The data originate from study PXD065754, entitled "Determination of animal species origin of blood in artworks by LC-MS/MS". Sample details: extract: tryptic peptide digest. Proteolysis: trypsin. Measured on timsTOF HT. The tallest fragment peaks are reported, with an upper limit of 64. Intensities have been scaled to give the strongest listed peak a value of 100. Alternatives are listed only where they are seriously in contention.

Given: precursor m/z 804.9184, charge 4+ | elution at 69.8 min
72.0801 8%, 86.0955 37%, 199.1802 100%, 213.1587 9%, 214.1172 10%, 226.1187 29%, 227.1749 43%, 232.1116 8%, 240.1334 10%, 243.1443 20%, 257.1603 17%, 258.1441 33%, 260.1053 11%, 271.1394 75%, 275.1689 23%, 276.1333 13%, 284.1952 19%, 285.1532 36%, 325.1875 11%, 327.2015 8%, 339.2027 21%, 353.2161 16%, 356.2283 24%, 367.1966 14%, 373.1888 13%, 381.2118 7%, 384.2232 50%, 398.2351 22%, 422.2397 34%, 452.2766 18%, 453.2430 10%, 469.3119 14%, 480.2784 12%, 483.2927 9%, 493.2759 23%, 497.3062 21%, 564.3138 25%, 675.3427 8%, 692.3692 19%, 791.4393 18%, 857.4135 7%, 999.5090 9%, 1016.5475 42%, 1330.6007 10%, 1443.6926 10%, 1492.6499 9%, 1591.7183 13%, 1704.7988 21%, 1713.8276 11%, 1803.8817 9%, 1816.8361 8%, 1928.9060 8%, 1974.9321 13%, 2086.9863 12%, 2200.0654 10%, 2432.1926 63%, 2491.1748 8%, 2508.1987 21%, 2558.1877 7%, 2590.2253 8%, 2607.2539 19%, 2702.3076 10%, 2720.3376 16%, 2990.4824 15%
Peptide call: LLGNVLVC(+57.02)VLAH(+57.02)HFGHDFNPQVQAAFQK
Est. probability: 10%
Other possibilities: LLGNVLVC(+57.02)VLAHH(+57.02)FGHDFNPQVQAAFQK, probability 10%; LLGNVLVC(+57.02)VLAHHFGH(+57.02)DFNPQVQAAFQK, probability 10%; LLGNVLVC(+57.02)VLAHHFGHD(+57.02)FNPQVQAAFQK, probability 10%
Assigned peaks for the leading candidate: 72.0801 [imm(V)], 86.0955 [imm(L/I)], 199.1802 [a2], 213.1587 [int(VL)], 214.1172 [int(NV)], 226.1187 [int(PQ)], 227.1749 [b2], 232.1116 [int(VC(+57.02)-CO)], 257.1603 [y2-H2O], 258.1441 [y2-NH3], 260.1053 [int(VC(+57.02))], 271.1394 [int(GNV)], 275.1689 [y2], 276.1333 [int(FQ)], 284.1952 [b3], 285.1532 [int(LGN)], 325.1875 [int(PQV)], 327.2015 [int(NVL)], 373.1888 [int(LVC(+57.02))], 381.2118 [b4-NH3], 384.2232 [int(LGNV)], 398.2351 [b4], 422.2397 [y3], 453.2430 [int(PQVQ)], 469.3119 [a5], 480.2784 [b5-NH3], 493.2759 [y4], 497.3062 [b5], 564.3138 [y5], 675.3427 [y6-NH3], 692.3692 [y6], 791.4393 [y7], 999.5090 [y9-NH3], 1016.5475 [y9], 2491.1748 [y21-NH3], 2508.1987 [y21], 2590.2253 [y22-NH3], 2607.2539 [y22], 2702.3076 [y23-H2O], 2720.3376 [y23], 2990.4824 [y26]